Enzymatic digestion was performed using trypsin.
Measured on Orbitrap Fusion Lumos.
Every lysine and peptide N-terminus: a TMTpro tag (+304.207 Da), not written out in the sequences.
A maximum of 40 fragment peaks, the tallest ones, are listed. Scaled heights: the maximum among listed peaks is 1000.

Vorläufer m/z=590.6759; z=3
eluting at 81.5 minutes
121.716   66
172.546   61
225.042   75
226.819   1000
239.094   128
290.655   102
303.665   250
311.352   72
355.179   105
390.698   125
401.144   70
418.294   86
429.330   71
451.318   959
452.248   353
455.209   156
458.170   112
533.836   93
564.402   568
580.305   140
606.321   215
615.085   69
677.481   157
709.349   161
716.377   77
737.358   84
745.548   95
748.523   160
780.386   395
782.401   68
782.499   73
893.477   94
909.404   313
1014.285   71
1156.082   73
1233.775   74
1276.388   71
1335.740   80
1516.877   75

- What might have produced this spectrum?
  M(+15.99)PGMDGLALLK
Reliability: 0.99

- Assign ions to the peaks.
  PGMD internal (401.14), y1+ (451.32), b1+ (452.25), PGMDG internal (458.17), y2+ (564.40), b3+ (606.32), y3+ (677.48), b4+ (737.36), y4+ (748.52), b6+ (909.40)

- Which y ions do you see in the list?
  y1, y2, y3 and y4.